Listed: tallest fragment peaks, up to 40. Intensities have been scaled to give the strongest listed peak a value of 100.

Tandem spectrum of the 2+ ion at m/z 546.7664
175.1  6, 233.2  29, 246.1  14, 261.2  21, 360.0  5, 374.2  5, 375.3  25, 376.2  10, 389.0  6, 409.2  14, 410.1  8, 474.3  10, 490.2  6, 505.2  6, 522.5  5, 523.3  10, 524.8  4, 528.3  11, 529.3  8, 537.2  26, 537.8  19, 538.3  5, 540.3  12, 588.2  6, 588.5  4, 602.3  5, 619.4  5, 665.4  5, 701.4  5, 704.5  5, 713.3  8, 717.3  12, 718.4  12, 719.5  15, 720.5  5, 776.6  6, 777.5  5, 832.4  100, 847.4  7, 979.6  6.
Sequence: LFDENVEAR
Posterior probability: 99%
Modified residues: none | Formula: C47H73N13O17 | Matched intensity: 59% | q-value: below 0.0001 | From protein: dolichyl-diphosphooligosaccharide--protein glycotransferase (AB1Y20_020255, A0AB34JU54)
Assigned peaks: {"175.1": "y1", "233.2": "a2", "246.1": "y2", "261.2": "b2", "375.3": "y3", "474.3": "y4", "490.2": "y8^2", "505.2": "b4", "537.8": "p-18^2", "588.2": "y5", "602.3": "b5-17", "619.4": "b5", "701.4": "b6-17", "717.3": "y6", "832.4": "y7", "847.4": "b7", "979.6": "y8"}

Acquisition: Sample organism: Prymnesium parvum. Experimental condition: strain: 12B1; material: lyophilized cell pellet; extract: tryptic peptides (urea/SDS lysate). Digestion was done with trypsin. The fragmentation method was CID, and the measurements were made on Orbitrap Fusion. Fragment m/z values are accurate only to about 0.5.